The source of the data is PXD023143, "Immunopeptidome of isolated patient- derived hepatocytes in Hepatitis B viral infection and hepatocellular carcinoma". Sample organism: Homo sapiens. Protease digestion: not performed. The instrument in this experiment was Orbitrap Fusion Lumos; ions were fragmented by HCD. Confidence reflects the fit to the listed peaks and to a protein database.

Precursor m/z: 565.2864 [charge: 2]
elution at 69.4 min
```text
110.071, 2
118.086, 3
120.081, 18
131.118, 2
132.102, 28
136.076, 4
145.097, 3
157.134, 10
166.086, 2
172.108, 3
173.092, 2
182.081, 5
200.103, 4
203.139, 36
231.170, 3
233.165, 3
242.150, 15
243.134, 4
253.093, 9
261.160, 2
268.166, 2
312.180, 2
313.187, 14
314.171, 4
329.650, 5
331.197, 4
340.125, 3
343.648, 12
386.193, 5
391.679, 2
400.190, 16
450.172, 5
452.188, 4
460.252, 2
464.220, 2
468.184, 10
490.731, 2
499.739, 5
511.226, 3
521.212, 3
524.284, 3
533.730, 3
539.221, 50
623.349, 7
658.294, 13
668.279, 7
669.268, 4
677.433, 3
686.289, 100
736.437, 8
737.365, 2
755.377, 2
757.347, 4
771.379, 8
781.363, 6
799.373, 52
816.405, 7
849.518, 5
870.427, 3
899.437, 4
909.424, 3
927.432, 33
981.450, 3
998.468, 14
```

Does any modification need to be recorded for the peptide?
No.

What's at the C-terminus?
Leucine or isoleucine, written L/I.

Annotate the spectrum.
132.102 y1+, 203.139 y2+, 331.197 y3+, 253.093 b2+, 340.125 b3+, 468.184 b4+, 539.221 b5+, 686.289 b6+, 343.648 b6++, 799.373 b7+, 400.190 b7++, 927.432 b8+, 464.220 b8++, 998.468 b9+, 499.739 b9++, 313.187 y3-H2O+, 314.171 y3-NH3+, 450.172 b4-H2O+, 521.212 b5-H2O+, 668.279 b6-H2O+, 669.268 b6-NH3+, 781.363 b7-H2O+, 391.679 b7-NH3++, 909.424 b8-H2O+, 981.450 b9-NH3+, 490.731 b9-H2O++, 511.226 a5+, 658.294 a6+, 771.379 a7+, 899.437 a8+, 172.108 internal-QA-CO, 200.103 internal-QA, 233.165 internal-FL-CO, 242.150 internal-LQ, 261.160 internal-FL, 460.252 internal-QAFL, 110.071 immonium H, 120.081 immonium F

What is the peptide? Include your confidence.
DHSQAFLQAI, probability 99%